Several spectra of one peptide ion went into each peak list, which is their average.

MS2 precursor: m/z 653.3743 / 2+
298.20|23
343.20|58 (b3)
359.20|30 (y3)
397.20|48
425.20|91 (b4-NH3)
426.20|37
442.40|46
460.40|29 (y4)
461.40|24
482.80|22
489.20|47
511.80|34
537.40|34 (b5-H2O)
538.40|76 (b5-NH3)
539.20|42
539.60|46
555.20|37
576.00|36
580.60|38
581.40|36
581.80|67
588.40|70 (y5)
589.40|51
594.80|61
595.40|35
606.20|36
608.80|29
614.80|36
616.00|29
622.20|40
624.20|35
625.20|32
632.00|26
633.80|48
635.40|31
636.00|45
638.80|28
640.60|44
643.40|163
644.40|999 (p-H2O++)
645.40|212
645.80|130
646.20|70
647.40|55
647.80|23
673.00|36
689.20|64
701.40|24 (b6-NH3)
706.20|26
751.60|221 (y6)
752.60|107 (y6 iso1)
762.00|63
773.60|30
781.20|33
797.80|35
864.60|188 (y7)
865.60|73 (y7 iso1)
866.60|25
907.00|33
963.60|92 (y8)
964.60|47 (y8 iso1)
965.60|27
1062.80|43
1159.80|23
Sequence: QDVVIYQTIVK 99%
Modified residues: none
Molecular formula: C60H100N14O18
Calculated mass: 1304.7340 Da
Intensity explained: 48%
Cleavages seen: 6 of 10
Residues whose order the peaks leave open: Q1-V3, I9-K11

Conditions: This sample is of Danio rerio origin. Acquired with CID fragmentation. MS2 resolution: low (0.5 m/z tolerance).